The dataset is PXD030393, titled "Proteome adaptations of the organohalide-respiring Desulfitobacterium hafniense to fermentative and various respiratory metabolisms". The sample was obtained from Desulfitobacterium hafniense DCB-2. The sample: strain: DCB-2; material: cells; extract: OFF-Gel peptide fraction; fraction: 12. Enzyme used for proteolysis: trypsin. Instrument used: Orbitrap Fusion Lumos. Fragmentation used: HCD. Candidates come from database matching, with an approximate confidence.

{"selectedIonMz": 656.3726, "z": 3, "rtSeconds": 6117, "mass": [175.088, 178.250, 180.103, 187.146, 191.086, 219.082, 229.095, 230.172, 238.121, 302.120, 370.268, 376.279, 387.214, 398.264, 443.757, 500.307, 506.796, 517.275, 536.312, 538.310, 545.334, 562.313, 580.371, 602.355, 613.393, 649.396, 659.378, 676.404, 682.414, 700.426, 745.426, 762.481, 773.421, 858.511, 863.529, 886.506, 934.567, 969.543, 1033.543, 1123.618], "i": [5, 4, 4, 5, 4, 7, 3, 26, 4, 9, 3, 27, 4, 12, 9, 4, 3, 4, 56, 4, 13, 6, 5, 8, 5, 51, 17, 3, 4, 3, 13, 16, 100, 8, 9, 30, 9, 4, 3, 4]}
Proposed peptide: [+229.1629]-PAFGGNIM[+15.9949]ATILC[+57.0215]K[+229.1629]
Estimated confidence: confident, 99%
Next best: none in contention
Modifications: a TMT 6/10/11-plex tag on the N-terminus, oxidation on M8, carbamidomethylation on C13 and a TMT 6/10/11-plex tag on K14; Molecular formula: C82[13C]8H149N19[15N]2O23S2; Error: +8.8 ppm; Matched intensity: 82%; Cleavages seen: 12 of 13; From protein: Electron transfer flavoprotein alpha/beta-subunit (Dhaf_2775, B8FX80); Neutral mass: 1966.096 Da; Order not fixed by the main ion series: P1-A2
Peak labels: 191.086 [int(M[+15.9949]A-CO)]; 219.082 [int(M[+15.9949]A)]; 229.095 [int(GGN)]; 230.172 [intact tag]; 370.268 [a(2)]; 376.279 [y(1)]; 398.264 [b(2)]; 536.312 [y(2)]; 545.334 [b(3)]; 602.355 [b(4)]; 649.396 [y(3)]; 659.378 [b(5)]; 745.426 [a(6)]; 762.481 [y(4)]; 773.421 [b(6)]; 858.511 [a(7)]; 863.529 [y(5)]; 886.506 [b(7)]; 934.567 [y(6)]; 969.543 [b(8)-CH4SO]; 1033.543 [b(8)]